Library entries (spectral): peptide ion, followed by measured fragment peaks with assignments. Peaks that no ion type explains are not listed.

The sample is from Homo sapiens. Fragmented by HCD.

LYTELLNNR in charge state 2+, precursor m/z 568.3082
- 136.076 | 66 "Imm-Y"
- 175.119 | 9 "y1"
- 203.103 | 2 "int(TE-CO)"
- 213.087 | 7 "int(TE-H2O)"
- 231.098 | 13 "int(TE)"
- 243.135 | 3 "int(EL)"
- 249.160 | 92 "a2"
- 265.119 | 4 "int(YT)"
- 272.136 | 3 "y2-NH3"
- 277.155 | 41 "b2"
- 289.160 | 7 "y2"
- 326.172 | 5 "int(TEL-H2O)"
- 344.181 | 9 "int(TEL)"
- 360.194 | 3 "b3-H2O"
- 378.202 | 13 "b3"
- 386.181 | 3 "y3-NH3"
- 403.204 | 37 "y3"
- 421.228 | 3 "y7-H2O(2+)"
- 489.231 | 7 "b4-H2O"
- 502.762 | 4 "y8-H2O(2+)"
- 507.238 | 3 "b4"
- 516.290 | 54 "y4"
- 559.304 | 10 "precursor-H2O(2+)"
- 602.321 | 9 "b5-H2O"
- 629.374 | 53 "y5"
- 715.403 | 3 "b6-H2O"
- 758.419 | 29 "y6"
- 842.444 | 3 "y7-NH3"
- 859.464 | 100 "y7"
- 1022.530 | 4 "y8"
ID confidence: very high

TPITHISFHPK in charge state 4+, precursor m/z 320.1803
- 110.072 | 100 "Imm-H"
- 120.081 | 9 "Imm-F"
- 122.587 | 6 "y2(2+)"
- 129.102 | 23 "y1-H2O"
- 130.086 | 11 "y1-NH3"
- 147.113 | 21 "y1"
- 171.113 | 12 "a2"
- 223.155 | 7 "int(HI-CO)"
- 226.155 | 24 "y2-H2O"
- 235.118 | 7 "int(HP)"
- 239.113 | 35 "int(TH)"
- 244.165 | 86 "y2"
- 251.150 | 6 "int(HI)"
- 257.140 | 5 "int(FH-CO)"
- 285.135 | 8 "int(FH)"
- 289.161 | 5 "y7(3+)"
- 294.918 | 35 "y10(4+)"
- 295.169 | 35 "y10(4+) isotope"
- 308.167 | 7 "y5(2+)"
- 312.192 | 7 "b3"
- 322.843 | 6 "y8(3+)"
- 334.186 | 7 "int(ITH-H2O)"
- 352.197 | 20 "int(ITH)"
- 354.155 | 13 "int(SFH-H2O)"
- 360.537 | 5 "y9(3+)"
- 364.708 | 5 "y6(2+)"
- 372.166 | 31 "int(SFH)"
- 381.226 | 12 "y3"
- 392.888 | 14 "y10(3+)"
- 424.232 | 6 "y7-H2O(2+)"
- 433.238 | 28 "y7(2+)"
- 439.231 | 6 "int(THIS)"
- 449.250 | 27 "b8(2+)"
- 474.756 | 5 "y8-H2O(2+)"
- 483.761 | 27 "y8(2+)"
- 485.249 | 13 "int(HISF)"
- 528.292 | 11 "y4"
- 540.302 | 11 "y9(2+)"
- 615.324 | 62 "y5"
- 728.408 | 32 "y6"
- 865.466 | 6 "y7"
ID confidence: very high

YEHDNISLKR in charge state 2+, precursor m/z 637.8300
- 110.072 | 19 "Imm-H"
- 136.076 | 9 "Imm-Y"
- 175.119 | 18 "y1"
- 249.098 | 2 "int(EH-H2O)"
- 253.093 | 11 "int(HD)"
- 265.118 | 11 "a2"
- 267.107 | 1 "int(EH)"
- 293.113 | 4 "b2"
- 303.213 | 1 "y2"
- 367.136 | 1 "int(HDN)"
- 412.161 | 4 "b3-H2O"
- 416.297 | 3 "y3"
- 430.172 | 13 "b3"
- 480.219 | 1 "int(HDNI)"
- 482.767 | 6 "y8-H2O(2+)"
- 483.263 | 8 "y8-NH3(2+)"
- 491.774 | 100 "y8(2+)"
- 503.328 | 16 "y4"
- 545.200 | 6 "b4"
- 547.289 | 9 "y9-H2O(2+)"
- 556.295 | 9 "y9(2+)"
- 616.415 | 5 "y5"
- 628.822 | 8 "precursor-H2O(2+)"
- 629.319 | 13 "precursor-NH3(2+)"
- 659.238 | 4 "b5"
- 713.430 | 1 "y6-NH3"
- 730.456 | 28 "y6"
- 744.327 | 1 "a6"
- 772.323 | 6 "b6"
- 827.474 | 1 "y7-H2O"
- 828.459 | 4 "y7-NH3"
- 845.482 | 39 "y7"
- 965.513 | 1 "y8-NH3"
- 982.540 | 16 "y8"
- 1111.582 | 1 "y9"
ID confidence: very high